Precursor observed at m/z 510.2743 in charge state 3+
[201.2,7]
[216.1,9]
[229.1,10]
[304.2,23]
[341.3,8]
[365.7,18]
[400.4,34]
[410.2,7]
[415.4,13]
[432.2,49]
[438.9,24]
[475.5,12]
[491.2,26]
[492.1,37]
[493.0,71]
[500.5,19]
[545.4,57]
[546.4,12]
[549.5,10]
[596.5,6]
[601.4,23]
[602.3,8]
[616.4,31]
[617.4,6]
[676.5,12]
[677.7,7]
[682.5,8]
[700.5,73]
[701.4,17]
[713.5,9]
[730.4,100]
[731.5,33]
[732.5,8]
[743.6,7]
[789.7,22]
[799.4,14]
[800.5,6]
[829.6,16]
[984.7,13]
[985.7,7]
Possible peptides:
1. [Carbamidomethyl]-ASSVAQVVNALQER (60%)
Observed mass: 1527.801 Da
Interpreted peaks: 216.1 b2; 304.2 y2; 365.7 y6 2+; 400.4 b8 2+; 415.4 y7 2+; 432.2 y3; 493.0 b10 2+; 545.4 y4; 546.4 y4 13C; 549.5 b11 2+; 601.4 b6; 602.3 b6 13C; 616.4 y5; 617.4 y5 13C; 682.5 b7-H2O; 700.5 b7; 701.4 b7 13C; 730.4 y6; 731.5 y6 13C; 799.4 b8; 800.5 b8 13C; 829.6 y7; 984.7 b10; 985.7 b10 13C

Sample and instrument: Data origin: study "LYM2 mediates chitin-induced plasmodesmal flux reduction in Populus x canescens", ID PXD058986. organism=Populus tremula x Populus alba. Conditions of this sample: strain: INRA 717-1B4; material: leaf; extract: chitin bead affinity pull-down, SDS-PAGE gel slice in-gel tryptic digest. The digesting enzyme was trypsin. MS instrument: LTQ Orbitrap Velos. Fragments were measured at unit resolution, so match them within 0.5 m/z.